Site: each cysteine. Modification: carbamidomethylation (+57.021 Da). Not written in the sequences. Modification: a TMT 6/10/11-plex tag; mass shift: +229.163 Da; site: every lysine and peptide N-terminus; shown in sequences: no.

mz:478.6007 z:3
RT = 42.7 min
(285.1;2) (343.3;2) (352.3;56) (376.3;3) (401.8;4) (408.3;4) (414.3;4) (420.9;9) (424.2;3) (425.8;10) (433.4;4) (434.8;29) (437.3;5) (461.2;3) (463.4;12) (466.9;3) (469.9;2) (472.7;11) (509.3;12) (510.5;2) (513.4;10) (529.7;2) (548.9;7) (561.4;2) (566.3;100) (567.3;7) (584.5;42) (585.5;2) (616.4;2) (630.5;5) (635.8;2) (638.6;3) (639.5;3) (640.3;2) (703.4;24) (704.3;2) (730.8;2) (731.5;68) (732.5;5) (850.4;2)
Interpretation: AIVAFHGGNYR (prob. 99%)
Molecular formula: C63[13C]4H101N18[15N]O16; Theoretical neutral mass: 1432.7778 Da; Matched intensity: 85%; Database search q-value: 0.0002; Source protein: Homeobox protein SIX6 (SIX6, O95475); Position in protein: 58-68; Neutral mass: 1432.780 Da; Residues whose order the peaks leave open: A1-I2, G8-N9
Peak assignments:
352.3: y6++
414.3: b2
425.8: y7++ or b6-H2O++
434.8: b6++
463.4: b7++
472.7: precursor-H2O+++
509.3: y4
510.5: y4 isotope
513.4: b3
548.9: b9++
566.3: y5
584.5: b4
585.5: b4 isotope
630.5: b10++
703.4: y6
704.3: y6 isotope
731.5: b5
732.5: b5 isotope
850.4: y7

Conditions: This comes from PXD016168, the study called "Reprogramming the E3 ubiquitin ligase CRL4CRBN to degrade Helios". In terms of species, the sample is from Homo sapiens. Sample conditions: run type: fraction series; strain: Jurkat; material: cells; health: T-cell acute lymphoblastic leukemia cell line; time: 4 hours; tmt channels: vehicle (DMSO) x3, ALV1 1 µM, ALV2 1 µM; fraction: 9. The digest was prepared with trypsin. The instrument was Orbitrap Fusion Lumos, and the fragmentation method was CID. Fragment tolerance: 0.5 m/z.